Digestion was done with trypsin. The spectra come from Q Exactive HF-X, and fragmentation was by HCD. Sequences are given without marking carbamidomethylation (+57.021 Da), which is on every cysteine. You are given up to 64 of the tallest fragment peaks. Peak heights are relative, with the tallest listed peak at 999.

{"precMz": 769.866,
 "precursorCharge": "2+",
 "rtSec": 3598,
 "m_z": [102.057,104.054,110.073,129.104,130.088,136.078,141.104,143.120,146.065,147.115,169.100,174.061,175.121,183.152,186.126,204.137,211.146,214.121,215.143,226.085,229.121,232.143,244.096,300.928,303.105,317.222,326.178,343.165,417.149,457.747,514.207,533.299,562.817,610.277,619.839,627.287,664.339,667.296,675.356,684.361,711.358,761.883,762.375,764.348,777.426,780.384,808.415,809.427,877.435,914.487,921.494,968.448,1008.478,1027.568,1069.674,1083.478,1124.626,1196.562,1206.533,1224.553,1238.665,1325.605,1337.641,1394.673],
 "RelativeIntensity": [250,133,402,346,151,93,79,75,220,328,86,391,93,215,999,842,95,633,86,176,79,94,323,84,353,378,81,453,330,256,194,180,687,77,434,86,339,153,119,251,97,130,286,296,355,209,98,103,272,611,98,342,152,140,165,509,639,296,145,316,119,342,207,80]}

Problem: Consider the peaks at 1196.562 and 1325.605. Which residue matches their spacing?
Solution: That is a gap of 129.043, so it matches glutamate (E) (residue mass 129.043).

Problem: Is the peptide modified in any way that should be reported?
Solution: Modifications to report: none.

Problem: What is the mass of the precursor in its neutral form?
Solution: Neutral mass: 1537.717 Da; formula: (m/z − 1.00728) × 2.

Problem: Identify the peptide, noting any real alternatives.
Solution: NVEIDGMLTEMMR (confidence 99%)

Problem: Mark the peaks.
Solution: imm. E 102.057 | imm. M 104.054 | y(1) 175.121 | a(2) 186.126 | b(2) 214.121 | b(3) 343.165 | y(5) 667.296 | y(6)-H2O 762.375 | y(6) 780.384 | y(8) 968.448 | y(9) 1083.478 | y(10) 1196.562 | y(11) 1325.605

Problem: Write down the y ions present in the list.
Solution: y1, y5, y6, y8, y9, y10 and y11.

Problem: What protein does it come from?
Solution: Cell division protein SepF (sepF, A0AAW8RAY9, Carnobacterium divergens), residues 148 to 160; the same sequence is also encoded elsewhere (other genes: 1).

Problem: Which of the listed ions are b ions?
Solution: b2 and b3.

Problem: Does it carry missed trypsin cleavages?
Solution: Count: 0.